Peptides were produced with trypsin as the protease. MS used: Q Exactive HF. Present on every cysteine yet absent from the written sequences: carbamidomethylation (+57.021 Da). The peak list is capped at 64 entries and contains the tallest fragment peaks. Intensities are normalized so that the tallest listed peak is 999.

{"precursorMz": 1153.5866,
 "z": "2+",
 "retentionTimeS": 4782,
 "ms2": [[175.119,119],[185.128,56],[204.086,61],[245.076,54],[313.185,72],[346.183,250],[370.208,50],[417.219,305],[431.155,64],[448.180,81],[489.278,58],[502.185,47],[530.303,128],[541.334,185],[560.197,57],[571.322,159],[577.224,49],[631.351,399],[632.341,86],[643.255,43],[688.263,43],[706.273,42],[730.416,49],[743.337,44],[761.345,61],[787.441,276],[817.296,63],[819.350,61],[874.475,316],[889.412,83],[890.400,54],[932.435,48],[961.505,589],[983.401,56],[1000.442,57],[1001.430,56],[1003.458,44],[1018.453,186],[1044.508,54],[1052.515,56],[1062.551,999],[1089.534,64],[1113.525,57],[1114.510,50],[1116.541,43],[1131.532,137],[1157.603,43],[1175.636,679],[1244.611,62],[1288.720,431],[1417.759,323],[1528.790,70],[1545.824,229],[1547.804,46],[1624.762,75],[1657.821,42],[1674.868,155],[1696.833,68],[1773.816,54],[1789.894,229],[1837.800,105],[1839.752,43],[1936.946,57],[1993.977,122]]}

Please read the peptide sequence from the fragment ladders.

Neutral precursor mass: 2305.159 Da, from m/z 1153.5866 at charge 2+.

The y-ion series, read from the C-terminus, with a start of 19.018 (water plus a proton):
y1 175.119: +156.101 = R
y3 346.183: +171.064 = a gap that may be G + N (this step gives no order)
y4 417.219: +71.036 = A
y5 530.303: +113.084 = L/I
y6 631.351: +101.048 = T
y7 730.416: +99.065 = V
y8 787.441: +57.025 = G
y9 874.475: +87.034 = S
y10 961.505: +87.030 = S
y11 1062.551: +101.046 = T
y12 1175.636: +113.085 = L/I
y13 1288.720: +113.084 = L/I
y14 1417.759: +129.039 = E
y15 1545.824: +128.065 = Q
y16 1674.868: +129.044 = E
y17 1789.894: +115.026 = D
y18 1936.946: +147.052 = F
y19 1993.977: +57.031 = G
Gap from the last y ion to MH+: 312.19 = a mass that would fit R + R

b ladder (N-terminus first), start = proton (1.007):
b2 185.128: +184.121 = a gap that may be A + L/I (this step gives no order)
b3 313.185: +128.057 = Q
b4 370.208: +57.023 = G
b 761.345: +391.137 = a gap of unknown composition
b 889.412: +128.067 = Q
b 1018.453: +129.041 = E
b 1131.532: +113.079 = L/I
b 1244.611: +113.079 = L/I

The steps fix <184.121>QGFDEQELLTSSGVTLA<171.064>R, where a mass stands for residues that they leave open. I and L are not distinguished.

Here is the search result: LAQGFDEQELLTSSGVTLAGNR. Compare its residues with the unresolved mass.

184.121: LA, 184.121 by calculation
171.064: GN, 171.064 by calculation
Calculated mass 2305.155 Da; observed 2305.159 Da.

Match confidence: very strong
Peak assignments:
m/z 175.119: y(1)
m/z 185.128: b(2)
m/z 245.076: int. DE
m/z 313.185: b(3)
m/z 346.183: y(3)
m/z 370.208: b(4)
m/z 417.219: y(4)
m/z 448.180: int. QGFD
m/z 530.303: y(5)
m/z 631.351: y(6)
m/z 730.416: y(7)
m/z 743.337: b(7)-H2O
m/z 761.345: b(7)
m/z 787.441: y(8)
m/z 874.475: y(9)
m/z 889.412: b(8)
m/z 961.505: y(10)
m/z 1000.442: b(9)-H2O
m/z 1018.453: b(9)
m/z 1052.515: y(20)-H2O^2
m/z 1062.551: y(11)
m/z 1113.525: b(10)-H2O
m/z 1114.510: b(10)-NH3
m/z 1131.532: b(10)
m/z 1175.636: y(12)
m/z 1244.611: b(11)
m/z 1288.720: y(13)
m/z 1417.759: y(14)
m/z 1528.790: y(15)-NH3
m/z 1545.824: y(15)
m/z 1674.868: y(16)
m/z 1789.894: y(17)
m/z 1936.946: y(18)
m/z 1993.977: y(19)